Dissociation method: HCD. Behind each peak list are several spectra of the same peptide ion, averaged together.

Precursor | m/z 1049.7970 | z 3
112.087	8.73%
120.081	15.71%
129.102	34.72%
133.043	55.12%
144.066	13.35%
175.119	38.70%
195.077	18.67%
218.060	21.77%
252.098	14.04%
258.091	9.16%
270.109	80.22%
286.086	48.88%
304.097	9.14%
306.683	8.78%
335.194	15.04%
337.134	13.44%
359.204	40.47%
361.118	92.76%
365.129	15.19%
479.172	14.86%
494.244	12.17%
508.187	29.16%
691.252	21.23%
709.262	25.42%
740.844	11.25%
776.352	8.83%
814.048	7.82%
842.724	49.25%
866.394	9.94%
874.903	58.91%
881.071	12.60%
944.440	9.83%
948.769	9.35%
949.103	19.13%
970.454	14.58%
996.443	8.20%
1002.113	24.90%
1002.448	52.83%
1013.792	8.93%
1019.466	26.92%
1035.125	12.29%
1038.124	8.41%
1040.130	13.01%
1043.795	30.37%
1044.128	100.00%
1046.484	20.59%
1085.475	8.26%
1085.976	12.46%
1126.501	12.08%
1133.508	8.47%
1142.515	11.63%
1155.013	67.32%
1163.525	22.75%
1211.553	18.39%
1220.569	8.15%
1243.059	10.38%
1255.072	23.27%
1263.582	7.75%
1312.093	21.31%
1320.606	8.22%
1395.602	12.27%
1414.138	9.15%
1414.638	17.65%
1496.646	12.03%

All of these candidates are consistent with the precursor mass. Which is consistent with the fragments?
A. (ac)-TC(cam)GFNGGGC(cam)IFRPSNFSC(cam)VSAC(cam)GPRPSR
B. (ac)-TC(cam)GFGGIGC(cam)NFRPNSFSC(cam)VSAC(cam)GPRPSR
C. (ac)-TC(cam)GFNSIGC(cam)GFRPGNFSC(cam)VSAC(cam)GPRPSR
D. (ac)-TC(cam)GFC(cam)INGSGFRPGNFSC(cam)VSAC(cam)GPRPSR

Which one? C, (ac)-TC(cam)GFNSIGC(cam)GFRPGNFSC(cam)VSAC(cam)GPRPSR. Ion types: b and y; matched: 12 for A, 12 for B, 16 for C and 13 for D.

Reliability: 99%
Fragment annotation:
| m/z | ion |
|---|---|
| 175.12 | y1 |
| 359.20 | y3 |
| 306.68 | y5²⁺ |
| 335.19 | y6²⁺ |
| 494.24 | y9²⁺ |
| 740.84 | y13²⁺ |
| 874.90 | y16²⁺ |
| 1163.53 | y21²⁺ |
| 1263.58 | y23²⁺ |
| 1320.61 | y24²⁺ |
| 948.77 | y26³⁺ |
| 1002.11 | y27³⁺ |
| 144.07 | b1 |
| 304.10 | b2 |
| 361.12 | b3 |
| 508.19 | b4 |
| 709.26 | b6 |
| 1496.65 | b13 |
| 970.45 | y9-NH3 |
| 866.39 | y16-NH3²⁺ |
| 944.44 | y17-NH3²⁺ |
| 1046.48 | y19-NH3²⁺ |
| 1126.50 | y20-NH3²⁺ |
| 1155.01 | y21-NH3²⁺ |
| 1211.55 | y22-NH3²⁺ |
| 1255.07 | y23-NH3²⁺ |
| 1312.09 | y24-NH3²⁺ |
| 1414.14 | y26-NH3²⁺ |
| 286.09 | b2-H2O |
| 691.25 | b6-H2O |
| 1043.80 | prec-H2O³⁺ |
| 1044.13 | prec-NH3³⁺ |
| 218.06 | int(C(cam)G) |
| 365.13 | int(C(cam)GF) |
| 479.17 | int(C(cam)GFN) |
| 112.09 | imm. R-NH3 |
| 120.08 | imm. F |
| 133.04 | imm. C(cam) |
| 949.10 | y26³⁺ iso1 |
| 1002.45 | y27³⁺ iso1 |
| 1414.64 | y26-NH3²⁺ iso1 |